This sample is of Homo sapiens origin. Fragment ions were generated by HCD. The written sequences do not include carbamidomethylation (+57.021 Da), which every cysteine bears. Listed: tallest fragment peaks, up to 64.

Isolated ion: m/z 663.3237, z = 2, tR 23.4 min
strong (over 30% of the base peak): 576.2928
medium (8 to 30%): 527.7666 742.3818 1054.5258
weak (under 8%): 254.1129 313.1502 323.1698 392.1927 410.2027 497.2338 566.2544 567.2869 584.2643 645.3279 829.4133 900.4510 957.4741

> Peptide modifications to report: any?
No modification to report.

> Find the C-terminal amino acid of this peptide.
Arginine, R.

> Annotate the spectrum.
254.1129 -> b3-H2O, 313.1502 -> internal-PGAS, 323.1698 -> internal-PPGA, 410.2027 -> internal-PPGAS, 497.2338 -> b6, 527.7666 -> y11(2+), 566.2544 -> b7-H2O, 567.2869 -> y12-H2O(2+), 576.2928 -> y12(2+), 584.2643 -> b7, 645.3279 -> y6, 742.3818 -> y7, 829.4133 -> y8, 900.4510 -> y9, 957.4741 -> y10, 1054.5258 -> y11

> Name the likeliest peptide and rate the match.
SSPPGASPPTGTNR
Probability: 0.99